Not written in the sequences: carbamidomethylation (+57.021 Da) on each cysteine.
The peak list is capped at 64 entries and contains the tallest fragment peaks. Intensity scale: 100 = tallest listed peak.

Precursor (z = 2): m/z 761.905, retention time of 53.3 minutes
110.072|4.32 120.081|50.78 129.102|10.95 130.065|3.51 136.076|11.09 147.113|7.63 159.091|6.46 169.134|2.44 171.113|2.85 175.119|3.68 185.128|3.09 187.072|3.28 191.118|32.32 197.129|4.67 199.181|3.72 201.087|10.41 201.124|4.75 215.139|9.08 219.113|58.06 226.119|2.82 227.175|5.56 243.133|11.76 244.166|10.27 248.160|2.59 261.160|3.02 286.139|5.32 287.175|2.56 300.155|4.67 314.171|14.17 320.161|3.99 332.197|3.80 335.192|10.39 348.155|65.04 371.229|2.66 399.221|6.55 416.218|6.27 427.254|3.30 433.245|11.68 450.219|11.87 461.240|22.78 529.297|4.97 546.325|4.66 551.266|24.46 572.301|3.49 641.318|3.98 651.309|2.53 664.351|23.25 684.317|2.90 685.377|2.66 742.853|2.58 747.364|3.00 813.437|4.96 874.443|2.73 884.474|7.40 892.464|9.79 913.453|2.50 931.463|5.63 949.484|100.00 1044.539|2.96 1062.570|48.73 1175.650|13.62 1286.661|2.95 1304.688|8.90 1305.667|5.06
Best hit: FAELLGEVLTDSTK 0.99
Modified residues: none
Formula: C68H111N15O24
Theoretical neutral mass: 1521.7926 Da
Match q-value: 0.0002
Source protein: Rubredoxin (ANACAC_03145, B0MI33)
Residues: 108-121
Organism: Anaerostipes caccae
Order not shown by the fragments: F1-A2, E7-V8
Interpreted peaks: Imm-F = 120.081, y1-H2O = 129.102, y1 = 147.113, internal LG = 171.113, internal GE = 187.072, a2 = 191.118, internal LT-H2O = 197.129, internal LL-CO = 199.181, internal AE = 201.087, internal LT = 215.139, b2 = 219.113, internal LL = 227.175, internal EL = 243.133, y2 = 248.160, internal GEV = 286.139, internal LGE = 300.155, internal AEL = 314.171, a3 = 320.161, y3 = 335.192, b3 = 348.155, internal LGEV = 399.221, internal AELL = 427.254, a4 = 433.245, y4 = 450.219, b4 = 461.240, y5 = 551.266, y6 = 664.351, y8-H2O = 874.443, y8 = 892.464, y9 = 949.484, y10 = 1062.570, y11 = 1175.650, y12 = 1304.688

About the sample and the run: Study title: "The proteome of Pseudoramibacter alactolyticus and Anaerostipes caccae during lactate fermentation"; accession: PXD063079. The study's record names Anaerostipes caccae and Pseudoramibacter alactolyticus. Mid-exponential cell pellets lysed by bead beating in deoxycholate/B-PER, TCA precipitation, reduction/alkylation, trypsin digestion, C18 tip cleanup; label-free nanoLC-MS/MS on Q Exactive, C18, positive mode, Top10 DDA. Proteolysis: trypsin. The measurements used Q Exactive as the mass spectrometer and HCD for fragmentation.